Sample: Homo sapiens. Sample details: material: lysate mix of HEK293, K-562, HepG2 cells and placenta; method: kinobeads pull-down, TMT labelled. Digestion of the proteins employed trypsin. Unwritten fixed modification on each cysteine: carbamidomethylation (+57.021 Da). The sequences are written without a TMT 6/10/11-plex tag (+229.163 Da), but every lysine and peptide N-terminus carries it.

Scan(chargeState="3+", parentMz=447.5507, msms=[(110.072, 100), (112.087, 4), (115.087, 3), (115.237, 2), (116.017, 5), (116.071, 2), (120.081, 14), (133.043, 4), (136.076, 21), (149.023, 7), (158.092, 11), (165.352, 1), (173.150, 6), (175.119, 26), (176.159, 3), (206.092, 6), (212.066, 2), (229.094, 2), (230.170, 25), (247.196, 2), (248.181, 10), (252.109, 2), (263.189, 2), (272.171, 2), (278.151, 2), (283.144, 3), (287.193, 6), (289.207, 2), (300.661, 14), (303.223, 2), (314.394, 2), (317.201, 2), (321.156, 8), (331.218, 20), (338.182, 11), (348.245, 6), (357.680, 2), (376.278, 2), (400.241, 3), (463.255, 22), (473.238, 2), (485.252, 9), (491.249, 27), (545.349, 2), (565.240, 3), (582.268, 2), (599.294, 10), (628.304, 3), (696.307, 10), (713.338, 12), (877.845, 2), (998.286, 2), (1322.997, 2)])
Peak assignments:
175.119: y1+
338.182: y2+
485.252: y3+
599.294: y4+
713.338: y5+
331.218: b1+
491.249: b2+
628.304: b3+
158.092: y1-NH3+
321.156: y2-NH3+
582.268: y4-NH3+
696.307: y5-NH3+
473.238: b2-H2O+
303.223: a1+
463.255: a2+
229.094: int NN
252.109: int HN
110.072: immonium H
112.087: immonium R-NH3
120.081: immonium F
133.043: immonium C(cam)
136.076: immonium Y
230.170: tag ion
Peptide call: TCHNNFYR [very high, 99%]
Theoretical neutral mass: 1339.6294 Da; Bond coverage: 7 of 7; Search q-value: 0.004; From protein: Ephrin type-B receptor 3 (EPHB3, P54753); Location: 319-326; Organism: Homo sapiens; Neutral mass: 1339.630 Da; Peptide ends: one end was not made by the enzyme